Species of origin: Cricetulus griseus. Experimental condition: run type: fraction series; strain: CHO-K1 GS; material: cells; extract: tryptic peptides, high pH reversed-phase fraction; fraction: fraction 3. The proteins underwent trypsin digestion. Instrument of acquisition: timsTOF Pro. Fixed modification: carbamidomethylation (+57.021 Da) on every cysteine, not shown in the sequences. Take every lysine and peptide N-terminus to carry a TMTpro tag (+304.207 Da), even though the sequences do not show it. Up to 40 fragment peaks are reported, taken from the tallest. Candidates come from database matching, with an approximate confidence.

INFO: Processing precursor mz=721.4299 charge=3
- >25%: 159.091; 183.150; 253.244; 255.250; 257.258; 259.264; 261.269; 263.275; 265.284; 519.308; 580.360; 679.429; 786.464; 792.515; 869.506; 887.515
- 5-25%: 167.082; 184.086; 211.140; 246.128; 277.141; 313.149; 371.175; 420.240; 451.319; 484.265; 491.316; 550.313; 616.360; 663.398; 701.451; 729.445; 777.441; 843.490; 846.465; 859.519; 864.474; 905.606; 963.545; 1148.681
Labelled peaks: internal PLC = 371.175, b1+ = 420.240, y1+ = 451.319, a2+ = 491.316, b2+ = 519.308, y2+ = 580.360, b3+ = 616.360, y3+ = 679.429, a4+ = 701.451, b4+ = 729.445, b5+ = 786.464, y4+ = 792.515, a6+ = 859.519, b6-H2O+ = 869.506, b6+ = 887.515
Sequence: DVPLGTPLCIIVEK (confidence 99%)
Mods: only the fixed ones; Monoisotopic mass: 2161.2678 Da; Intensity explained: 31%; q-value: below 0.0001